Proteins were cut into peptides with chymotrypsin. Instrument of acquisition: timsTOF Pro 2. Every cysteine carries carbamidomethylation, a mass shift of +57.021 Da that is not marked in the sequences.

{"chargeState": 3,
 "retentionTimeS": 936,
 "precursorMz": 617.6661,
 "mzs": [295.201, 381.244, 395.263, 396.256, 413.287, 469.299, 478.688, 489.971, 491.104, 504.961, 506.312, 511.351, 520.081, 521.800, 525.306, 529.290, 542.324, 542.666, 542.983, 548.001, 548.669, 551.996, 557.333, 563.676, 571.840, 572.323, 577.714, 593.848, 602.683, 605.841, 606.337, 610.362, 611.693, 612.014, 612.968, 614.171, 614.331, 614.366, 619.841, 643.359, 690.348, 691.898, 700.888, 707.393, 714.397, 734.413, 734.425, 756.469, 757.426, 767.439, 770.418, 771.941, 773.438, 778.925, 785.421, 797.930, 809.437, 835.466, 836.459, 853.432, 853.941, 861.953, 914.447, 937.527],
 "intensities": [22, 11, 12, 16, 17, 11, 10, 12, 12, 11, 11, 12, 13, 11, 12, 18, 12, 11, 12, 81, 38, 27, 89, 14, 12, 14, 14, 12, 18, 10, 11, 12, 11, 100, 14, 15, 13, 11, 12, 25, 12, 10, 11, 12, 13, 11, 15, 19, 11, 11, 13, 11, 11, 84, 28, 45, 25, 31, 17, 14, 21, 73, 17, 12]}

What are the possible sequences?
KQGVTEAAEKTKEGVLY (near certain)

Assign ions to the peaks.
809.437 y7 | 937.527 y8 | 797.930 y15^2 | 861.953 y16^2 | 643.359 b6 | 714.397 b7 | 785.421 b8 | 914.447 b9 | 521.800 b10^2 | 572.323 b11^2 | 700.888 b13^2 | 778.925 b15^2 | 835.466 b16^2 | 853.432 y16-NH3^2 | 767.439 b8-H2O | 691.898 b13-H2O^2 | 770.418 b15-NH3^2 | 757.426 a8 | 611.693 precursor-H2O^3 | 612.014 precursor-NH3^3 | 853.941 y16-NH3^2 M+1

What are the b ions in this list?
b6, b7, b8, b9, b10, b11, b13, b15 and b16.